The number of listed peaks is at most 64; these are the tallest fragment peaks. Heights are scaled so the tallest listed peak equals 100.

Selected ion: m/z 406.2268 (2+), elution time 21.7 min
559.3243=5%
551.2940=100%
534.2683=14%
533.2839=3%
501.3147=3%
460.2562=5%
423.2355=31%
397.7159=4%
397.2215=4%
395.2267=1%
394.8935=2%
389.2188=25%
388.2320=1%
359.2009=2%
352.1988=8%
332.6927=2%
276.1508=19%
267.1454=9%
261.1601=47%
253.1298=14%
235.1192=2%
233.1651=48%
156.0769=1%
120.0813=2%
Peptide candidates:
* FIQAVPH - almost certain, 99%
PTMs: none; Chemical formula: C39H58N10O9; Theoretical neutral mass: 810.4388 Da; Share of listed intensity explained: 94%; Bond coverage: 6 of 6; Protein: Probable malate:quinone oxidoreductase 1 (mqo1, P65421); Protein positions: 110-116; Species: Staphylococcus aureus; Measured neutral mass: 810.439 Da; Termini: one end was not made by the enzyme; Order not shown by the fragments: none
Peak assignments:
551.2940,y5
233.1651,a2
261.1601,b2
423.2355,y4
389.2188,b3
276.1508,y5++
253.1298,y2
534.2683,y5-NH3
352.1988,y3
460.2562,b4
559.3243,b5
397.2215,precursor-H2O++
397.7159,precursor-NH3++
332.6927,y6++
235.1192,y2-H2O
120.0813,imm(F)
156.0769,y1

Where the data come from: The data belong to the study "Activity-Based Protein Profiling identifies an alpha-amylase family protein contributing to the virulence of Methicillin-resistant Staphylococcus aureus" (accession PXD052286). The sample comes from Staphylococcus aureus. Conditions of this sample: strain: USA300 JE2; material: cells; medium: tryptic soy agar with 100 mM MgCl2; time: 24 h growth; extract: streptavidin enrichment of probe-labelled proteins. Proteins were cut into peptides with trypsin. MS instrument: LTQ Orbitrap | fragmentation: CID.